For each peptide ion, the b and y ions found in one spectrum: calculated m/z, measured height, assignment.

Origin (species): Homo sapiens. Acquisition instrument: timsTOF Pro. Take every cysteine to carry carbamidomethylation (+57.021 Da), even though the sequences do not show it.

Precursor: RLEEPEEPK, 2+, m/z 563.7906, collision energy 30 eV
244.166	100	y2
373.208	62	y3
399.235	18	b3
502.251	30	y4
528.278	72	b4
599.304	18	y5
625.330	53	b5
728.346	18	y6
754.373	50	b6
883.416	98	b7
970.473	9	y8

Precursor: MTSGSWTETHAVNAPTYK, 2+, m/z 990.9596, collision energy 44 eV
377.149	80	b4
411.224	25	y3
464.181	24	b5
508.277	100	y4
579.314	13	y5
650.260	57	b6
693.357	33	y6
751.308	17	b7
792.425	25	y7
863.462	55	y8
880.351	15	b8
981.398	61	b9
1000.521	69	y9
1101.569	80	y10
1118.457	60	b10
1189.494	12	b11
1288.563	14	b12
1331.659	12	y12
1473.643	63	b14

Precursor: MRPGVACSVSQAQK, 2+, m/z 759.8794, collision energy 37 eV
275.171	28	y2
288.149	70	b2
346.208	40	y3
385.202	48	b3
474.267	32	y4
541.292	38	b5
561.299	100	y5
612.329	56	b6
660.367	21	y6
747.400	40	y7
772.359	85	b7
859.391	31	b8
907.430	37	y8
958.460	16	b9
978.467	10	y9
1045.492	25	b10
1134.557	39	y11
1173.550	55	b11
1231.610	23	y12
1244.587	53	b12
1372.646	37	b13

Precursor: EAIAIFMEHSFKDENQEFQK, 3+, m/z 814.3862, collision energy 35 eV
201.087	77	b2
314.171	100	b3
385.208	74	b4
422.240	29	y3
498.292	58	b5
645.361	74	b6
768.857	86	y12 2+
833.379	82	y13 2+
898.899	71	y14 2+
922.427	61	y7
972.433	87	y15 2+
1010.459	58	b17 2+
1028.975	52	y16 2+
1037.453	54	y8
1064.494	39	y17 2+
1121.036	80	y18 2+

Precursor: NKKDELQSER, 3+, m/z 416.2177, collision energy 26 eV
243.145	33	b2
304.162	33	y2
391.194	100	y3
472.246	11	b8 2+
486.267	5	b4
502.754	34	y8 2+
519.252	29	y4
615.310	24	b5
632.336	13	y5
728.394	6	b6
761.379	14	y6
876.406	12	y7
1004.501	23	y8

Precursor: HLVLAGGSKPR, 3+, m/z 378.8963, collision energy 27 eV
251.150	94	b2
272.172	72	y2
301.174	62	y6 2+
336.693	39	y7 2+
350.219	64	b3
400.267	57	y3
463.303	81	b4
487.299	92	y4
534.340	52	b5
544.320	65	y5
601.342	70	y6
672.379	100	y7
785.463	14	y8
884.531	31	y9

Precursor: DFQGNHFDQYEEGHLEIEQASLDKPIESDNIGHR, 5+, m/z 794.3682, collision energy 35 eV
241.645	36	y4 2+
298.667	73	y5 2+
312.178	26	y2
369.199	52	y3
391.161	54	b3
448.183	41	b4
464.218	27	y8 2+
482.283	56	y4
520.760	39	y9 2+
545.223	18	b9 2+
562.226	43	b5
569.286	41	y10 2+
596.326	79	y5
626.755	26	b10 2+
633.333	35	y11 2+
690.847	100	y12 2+
691.276	52	b11 2+
699.284	28	b6
711.353	31	y6
747.389	19	y13 2+
790.905	98	y14 2+
798.385	67	y7
826.424	35	y15 2+
852.837	21	b14 2+
890.453	27	y16 2+
909.379	38	b15 2+
927.428	32	y8
954.974	26	y17 2+
961.380	32	b8
973.901	22	b16 2+
1030.443	32	b17 2+
1040.512	29	y9
1089.438	19	b9
1094.964	9	b18 2+
1132.579	23	y20 2+
1137.565	9	y10
1158.993	43	b19 2+
1194.512	14	b20 2+
1229.620	23	y22 2+
1238.028	29	b21 2+
1252.502	18	b10
1352.083	58	b23 2+
1380.687	41	y12
1381.544	6	b11

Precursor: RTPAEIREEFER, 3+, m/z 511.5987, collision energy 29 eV
258.156	27	b2
304.162	23	y2
426.246	11	b4
433.212	27	y6 2+
451.230	22	y3
477.262	32	b8 2+
489.754	100	y7 2+
541.783	54	b9 2+
554.275	24	y8 2+
555.289	75	b5
580.273	21	y4
589.794	26	y9 2+
615.317	35	b10 2+
638.320	64	y10 2+
668.373	57	b6
679.839	5	b11 2+
688.844	30	y11 2+
709.315	65	y5
978.500	5	y7

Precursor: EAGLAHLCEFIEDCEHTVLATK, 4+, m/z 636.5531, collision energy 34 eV
248.160	50	y2
319.198	61	y3
529.769	39	y9 2+
531.350	59	y5
579.289	55	b6
587.282	100	y10 2+
632.398	48	y6
651.803	99	y11 2+
769.457	13	y7
781.880	32	y13 2+
852.403	30	b8
898.499	55	y8
926.416	27	y15 2+
1051.488	23	y17 2+
1058.530	54	y9
1143.548	12	y19 2+

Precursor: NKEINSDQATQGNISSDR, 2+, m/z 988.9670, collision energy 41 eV
372.188	62	b3
377.178	100	y3
464.210	98	y4
485.272	43	b4
599.315	14	b5
691.337	46	y6
748.358	74	y7
801.374	31	b7
876.417	12	y8
977.465	30	y9
1048.502	12	y10
1492.662	32	y14

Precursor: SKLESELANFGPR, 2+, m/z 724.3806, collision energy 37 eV
216.134	65	b2
272.172	23	y2
329.193	61	y3
329.218	100	b3
458.261	65	b4
476.262	22	y4
545.293	42	b5
590.305	72	y5
661.342	53	y6
674.336	32	b6
774.426	76	y7
787.420	49	b7
858.457	26	b8
903.468	71	y8
972.500	28	b9
990.500	41	y9
1119.543	45	y10
1119.568	35	b10
1232.627	45	y11